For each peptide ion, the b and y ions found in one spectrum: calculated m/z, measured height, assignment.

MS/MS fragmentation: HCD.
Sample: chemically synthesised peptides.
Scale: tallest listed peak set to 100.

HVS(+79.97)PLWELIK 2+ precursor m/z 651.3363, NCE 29
147.113 50 <y1>
237.135 99 <b2>
260.197 37 <y2>
373.281 25 <y3>
400.678 5 <b6(2+)>
404.133 24 <b3>
465.199 13 <b7(2+)>
502.324 23 <y4>
521.742 5 <b8(2+)>
614.270 26 <b5>
688.403 20 <y5>
800.349 25 <b6>
801.487 7 <y6>
898.540 100 <y7>
929.392 67 <b7>
1042.476 57 <b8>
1065.538 43 <y8>
1155.560 22 <b9>
1164.606 14 <y9>

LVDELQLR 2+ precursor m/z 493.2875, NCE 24
175.119 2 <y1>
213.160 26 <b2>
288.203 2 <y2>
328.187 4 <b3>
416.262 6 <y3>
436.745 2 <y7(2+)>
457.229 2 <b4>
529.346 8 <y4>
658.388 9 <y5>
773.415 100 <y6>
872.484 10 <y7>

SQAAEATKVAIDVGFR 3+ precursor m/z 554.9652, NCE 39
175.119 24 <y1>
216.098 79 <b2>
287.135 23 <b3>
297.156 3 <y5(2+)>
322.187 2 <y2>
358.172 3 <b4>
379.209 17 <y3>
394.201 2 <b8(2+)>
478.277 100 <y4>
487.215 1 <b5>
502.798 7 <y9(2+)>
553.322 2 <y10(2+)>
588.840 3 <y11(2+)>
593.304 34 <y5>
653.362 8 <y12(2+)>
688.880 3 <y13(2+)>
706.388 30 <y6>
724.399 8 <y14(2+)>
777.425 85 <y7>
787.394 2 <b8>
876.494 71 <y8>
886.463 2 <b9>
957.500 2 <b10>
1004.589 23 <y9>
1105.636 14 <y10>
1176.674 6 <y11>
1305.716 2 <y12>